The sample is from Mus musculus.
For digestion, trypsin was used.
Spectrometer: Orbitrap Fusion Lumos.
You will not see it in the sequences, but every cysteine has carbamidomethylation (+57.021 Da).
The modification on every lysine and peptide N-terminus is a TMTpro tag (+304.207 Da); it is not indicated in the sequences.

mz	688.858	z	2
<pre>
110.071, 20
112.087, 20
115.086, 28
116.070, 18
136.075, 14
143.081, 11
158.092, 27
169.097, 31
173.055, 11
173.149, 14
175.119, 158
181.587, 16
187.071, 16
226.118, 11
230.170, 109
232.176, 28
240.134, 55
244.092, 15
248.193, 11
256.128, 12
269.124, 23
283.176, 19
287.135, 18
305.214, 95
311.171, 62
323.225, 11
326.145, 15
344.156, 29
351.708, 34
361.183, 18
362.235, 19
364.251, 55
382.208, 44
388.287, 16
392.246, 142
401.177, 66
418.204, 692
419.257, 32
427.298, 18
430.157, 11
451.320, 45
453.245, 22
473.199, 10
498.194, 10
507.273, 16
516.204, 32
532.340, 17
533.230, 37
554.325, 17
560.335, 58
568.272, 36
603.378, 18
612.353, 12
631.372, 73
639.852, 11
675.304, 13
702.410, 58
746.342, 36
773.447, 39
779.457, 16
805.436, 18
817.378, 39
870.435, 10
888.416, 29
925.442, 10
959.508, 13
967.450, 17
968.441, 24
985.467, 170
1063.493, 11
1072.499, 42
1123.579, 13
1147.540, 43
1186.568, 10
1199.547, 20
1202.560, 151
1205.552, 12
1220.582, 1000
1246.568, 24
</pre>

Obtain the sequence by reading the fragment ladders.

The precursor m/z of 688.858 at charge 2+ translates to a neutral mass of 1375.701 Da.

Series: y; read from: C-terminus; start: water plus a proton (19.018):
y1 175.119: +156.101 = R
y(n) 361.183: +186.064 = tentatively W, or A + D, or E + G, order unknown
y(n) 418.204: +57.021 = G
y(n) 533.230: +115.026 = D
y(n) 675.304: +142.074 = a gap consistent with A + A
y(n) 746.342: +71.038 = A
y(n) 817.378: +71.036 = A
y(n) 888.416: +71.038 = A
y(n) 985.467: +97.051 = P
Remainder from the last y ion to MH+: 391.24 = S with the terminal +304.21

b fragments, read from the N-terminus, starting with one proton (1.007):
b1 392.246: +391.239 = S with the terminal +304.21
b3 560.335: +168.089 = tentatively A + P, order unknown
b4 631.372: +71.037 = A
b5 702.410: +71.038 = A
b6 773.447: +71.037 = A
b(n) 959.508: +186.061 = tentatively W, or A + D, or E + G, order unknown

Between the cleavages of b 773.447 and y 533.230, by the precursor mass: 71.04 = A

So far the sequence reads SPAAAAADG(186.064 Da)R, with masses in place of the unread parts.

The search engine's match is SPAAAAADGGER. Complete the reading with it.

- GE: calculated 186.064, observed 186.064
Its calculated mass is 1375.702 Da, and the precursor gives 1375.701.

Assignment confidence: 99%
Peak annotations:
- 112.087: Imm-R-NH3
- 115.086: AA-CO internal
- 143.081: AA internal
- 158.092: y1-NH3
- 169.097: PA internal
- 173.055: DG internal
- 175.119: y1
- 187.071: AD internal
- 240.134: PAA internal
- 244.092: ADG internal
- 287.135: y2-NH3
- 305.214: whole tag
- 311.171: PAAA internal
- 344.156: y3-NH3
- 361.183: y3
- 364.251: a1
- 382.208: PAAAA internal
- 392.246: b1
- 401.177: y4-NH3
- 418.204: y4
- 453.245: PAAAAA internal
- 516.204: y5-NH3
- 532.340: a3
- 533.230: y5
- 560.335: b3
- 603.378: a4
- 631.372: b4
- 675.304: y7
- 702.410: b5
- 746.342: y8
- 773.447: b6
- 817.378: y9
- 888.416: y10
- 959.508: b8
- 967.450: y11-H2O
- 968.441: y11-NH3
- 985.467: y11